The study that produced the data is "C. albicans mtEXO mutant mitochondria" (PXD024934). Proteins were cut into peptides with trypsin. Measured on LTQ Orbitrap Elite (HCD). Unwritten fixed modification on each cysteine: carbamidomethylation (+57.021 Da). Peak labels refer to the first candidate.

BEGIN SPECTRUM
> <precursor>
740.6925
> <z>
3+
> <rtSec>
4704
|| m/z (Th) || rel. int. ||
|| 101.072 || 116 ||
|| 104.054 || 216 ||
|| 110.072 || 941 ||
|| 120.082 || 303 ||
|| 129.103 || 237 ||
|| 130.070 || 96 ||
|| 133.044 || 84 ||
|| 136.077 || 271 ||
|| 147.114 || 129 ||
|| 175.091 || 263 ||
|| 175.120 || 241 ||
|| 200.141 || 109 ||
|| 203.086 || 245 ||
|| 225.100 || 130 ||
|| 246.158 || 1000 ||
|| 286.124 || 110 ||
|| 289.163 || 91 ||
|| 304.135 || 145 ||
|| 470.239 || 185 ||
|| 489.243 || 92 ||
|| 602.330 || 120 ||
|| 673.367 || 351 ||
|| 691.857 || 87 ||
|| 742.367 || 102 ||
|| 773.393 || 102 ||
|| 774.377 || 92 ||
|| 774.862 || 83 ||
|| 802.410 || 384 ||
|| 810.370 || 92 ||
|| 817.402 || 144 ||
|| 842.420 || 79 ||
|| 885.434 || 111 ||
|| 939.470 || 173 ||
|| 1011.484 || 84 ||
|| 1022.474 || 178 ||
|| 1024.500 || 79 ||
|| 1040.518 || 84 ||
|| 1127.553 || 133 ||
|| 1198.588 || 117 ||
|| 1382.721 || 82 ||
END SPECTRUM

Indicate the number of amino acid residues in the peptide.
Length: 20 residues.

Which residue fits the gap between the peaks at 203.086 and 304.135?
Gap 101.049: threonine (T), residue mass 101.048.

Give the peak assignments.
175.120 is y1 +R | 246.158 is y2 +A | 489.243 is y4 +QD | 602.330 is y5 +L | 673.367 is y6 +A | 802.410 is y7 +E | 939.470 is y8 +H | 470.239 is y8^2 | 1040.518 is y9 +T | 1127.553 is y10 +S | 1198.588 is y11 +A | 1382.721 is y13 +AL | 691.857 is y13^2 | 773.393 is y14^2 +Y | 885.434 is y16^2 +SH | 203.086 is b2 +MA | 304.135 is b3 +T | 1022.474 is b9 | 286.124 is b3-H2O | 175.091 is a2 | 225.100 is int. SH | 101.072 is Imm-Q | 104.054 is Imm-M | 110.072 is Imm-H | 120.082 is Imm-F | 136.077 is Imm-Y

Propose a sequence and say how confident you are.
MATFSHYALASTHEALQDAR
Probability: 0.99
Alternative assignments: none

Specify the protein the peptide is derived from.
3-oxoacyl-[acyl-carrier-protein] synthase (CEM1, Q5ANC6), residues 82 to 101.

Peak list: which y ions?
y1, y2, y4, y5, y6, y7, y8, y9, y10, y11, y13, y14 and y16.

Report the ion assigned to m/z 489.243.
The annotation at m/z 489.243 is y4, which stands for the last 4 residues (QDAR), charge 1+.

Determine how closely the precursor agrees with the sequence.
By calculation the m/z is 740.6883, which means an error of +5.7 ppm.